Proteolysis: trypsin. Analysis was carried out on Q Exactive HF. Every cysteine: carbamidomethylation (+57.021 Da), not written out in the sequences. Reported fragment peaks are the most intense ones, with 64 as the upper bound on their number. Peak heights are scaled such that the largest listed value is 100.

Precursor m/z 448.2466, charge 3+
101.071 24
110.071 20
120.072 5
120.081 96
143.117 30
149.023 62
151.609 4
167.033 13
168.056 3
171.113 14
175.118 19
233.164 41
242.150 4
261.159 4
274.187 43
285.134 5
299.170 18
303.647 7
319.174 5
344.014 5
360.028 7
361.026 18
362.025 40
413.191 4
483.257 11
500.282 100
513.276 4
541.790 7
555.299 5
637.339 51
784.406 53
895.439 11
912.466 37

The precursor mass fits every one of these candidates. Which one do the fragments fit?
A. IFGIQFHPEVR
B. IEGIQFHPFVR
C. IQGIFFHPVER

Answer: A, IFGIQFHPEVR. How many b and y ions does each candidate match? 10 for A, 2 for B and 7 for C.

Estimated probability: 99%
Interpreted peaks:
mz,ion
175.12,y1+
274.19,y2+
500.28,y4+
637.34,y5+
319.17,y5++
784.41,y6+
912.47,y7+
513.28,y8++
541.79,y9++
261.16,b2+
483.26,y4-NH3+
895.44,y7-NH3+
233.16,a2+
143.12,int. GI-CO
171.11,int. GI
242.15,int. IQ
285.13,int. FH
299.17,int. GIQ
413.19,int. QFH
101.07,immonium Q
110.07,immonium H
120.08,immonium F